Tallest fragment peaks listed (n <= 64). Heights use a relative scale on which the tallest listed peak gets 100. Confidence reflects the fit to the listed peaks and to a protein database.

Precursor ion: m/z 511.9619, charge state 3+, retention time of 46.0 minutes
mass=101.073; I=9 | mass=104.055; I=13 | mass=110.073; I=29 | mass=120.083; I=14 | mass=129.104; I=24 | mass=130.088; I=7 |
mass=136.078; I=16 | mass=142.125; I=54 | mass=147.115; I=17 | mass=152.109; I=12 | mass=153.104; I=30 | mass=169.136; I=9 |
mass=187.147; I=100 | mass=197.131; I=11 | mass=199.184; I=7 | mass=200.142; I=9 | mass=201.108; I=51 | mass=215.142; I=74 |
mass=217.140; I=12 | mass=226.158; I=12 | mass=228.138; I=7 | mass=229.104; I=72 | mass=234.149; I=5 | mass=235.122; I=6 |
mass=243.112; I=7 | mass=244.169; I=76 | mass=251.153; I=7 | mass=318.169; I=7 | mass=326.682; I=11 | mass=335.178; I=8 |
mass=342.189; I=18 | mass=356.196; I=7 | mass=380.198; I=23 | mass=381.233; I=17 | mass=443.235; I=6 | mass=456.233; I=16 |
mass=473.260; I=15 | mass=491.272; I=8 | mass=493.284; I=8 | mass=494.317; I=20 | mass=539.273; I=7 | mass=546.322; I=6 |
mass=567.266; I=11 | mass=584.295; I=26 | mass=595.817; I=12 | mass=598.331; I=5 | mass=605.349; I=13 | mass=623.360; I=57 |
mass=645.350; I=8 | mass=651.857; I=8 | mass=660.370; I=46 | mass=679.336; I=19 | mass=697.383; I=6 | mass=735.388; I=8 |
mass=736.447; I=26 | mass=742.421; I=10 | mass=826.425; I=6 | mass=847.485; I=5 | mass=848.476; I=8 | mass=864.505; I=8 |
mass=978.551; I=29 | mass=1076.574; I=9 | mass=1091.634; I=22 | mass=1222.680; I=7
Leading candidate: ITPMINQIELHPK
Probability: 0.99
Calculated monoisotopic mass: 1532.8385 Da
Protein: Aldo/keto reductase (CNY62_03035, A0A1D2L5Q5)
Order not shown by the fragments: I1-T2
Annotated peaks:
ion	m/z
a2	187.147
y2	244.169
b2	215.142
internal PM	229.104
y5	623.360
internal PM-CO	201.108
y11^2+	660.370
y8	978.551
imm H	110.073
y6	736.447
internal PMINQ	584.295
y1-H2O	129.104
internal ELH	380.198
y9	1091.634
y4	494.317
internal PMI	342.189
y3	381.233
y1	147.115
internal PMIN	456.233
y5-H2O	605.349
imm M	104.055
y2-H2O	226.158
b2-H2O	197.131
internal IN-CO	200.142
imm Q	101.073
y7	864.505
y11-NH3^2+	651.857
internal IELH	493.284
internal LH	251.153
internal IN	228.138
internal NQ	243.112
y1-NH3	130.088
internal INQ	356.196
y10	1222.680
internal PMINQI	697.383
y9^2+	546.322
internal HP	235.122
b4	443.235
y7-NH3	847.485
Probably mixed in: SKQEIGVIGMGVMGK (3+, m/z 511.95): y3 335.178, y5 491.272, y7 679.336, b7 742.421

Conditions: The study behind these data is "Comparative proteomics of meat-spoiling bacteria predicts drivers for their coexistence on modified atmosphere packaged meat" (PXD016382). Conditions of this sample: material: bacterial cells; medium: meat simulation medium; time: exponential growth phase. Digestion enzyme: trypsin. Spectra were acquired by HCD fragmentation; the instrument was Q Exactive HF-X.